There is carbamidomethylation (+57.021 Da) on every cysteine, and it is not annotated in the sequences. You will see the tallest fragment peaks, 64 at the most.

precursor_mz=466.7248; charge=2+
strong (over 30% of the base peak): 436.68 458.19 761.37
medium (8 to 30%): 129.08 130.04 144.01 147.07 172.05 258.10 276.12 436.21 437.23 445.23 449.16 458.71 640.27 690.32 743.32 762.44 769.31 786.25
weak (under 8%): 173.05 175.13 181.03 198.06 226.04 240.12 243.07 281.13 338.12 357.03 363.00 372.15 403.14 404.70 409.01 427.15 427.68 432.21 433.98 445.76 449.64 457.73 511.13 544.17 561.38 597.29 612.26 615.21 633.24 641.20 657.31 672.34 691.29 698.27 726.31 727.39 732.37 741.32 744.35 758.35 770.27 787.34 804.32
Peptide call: (+43.01)-QAEREEK - highly likely
Calculated monoisotopic mass: 931.4359 Da
Precursor mass error: -0.9 ppm
Share of listed intensity explained: 59%
Bond coverage: 5 of 6
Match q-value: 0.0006
Precursor neutral mass: 931.435 Da
Marked peaks:
y1 147.07
y2 276.12
y4 2+ 281.13
y5 690.32
y6 761.37
b1 172.05
b2 243.07
b3 372.15
b5 657.31
b6 786.25
y1-H2O 129.08
y2-H2O 258.10
y5-H2O 672.34
y6-H2O 743.32
b2-NH3 226.04
b4-NH3 511.13
b5-NH3 640.27
b6-NH3 769.31
a1 144.01
a6 758.35
precursor-H2O 2+ 458.19
precursor-NH3 2+ 458.71
b5-NH3 isotope 641.20
y5 isotope 691.29
y6 isotope 762.44
b6-NH3 isotope 770.27
b6 isotope 787.34

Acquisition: Biological source: Homo sapiens. The peptides come from proteins digested with trypsin. Setup: Orbitrap Fusion Lumos, HCD. MS2 resolution: low (0.5 m/z tolerance).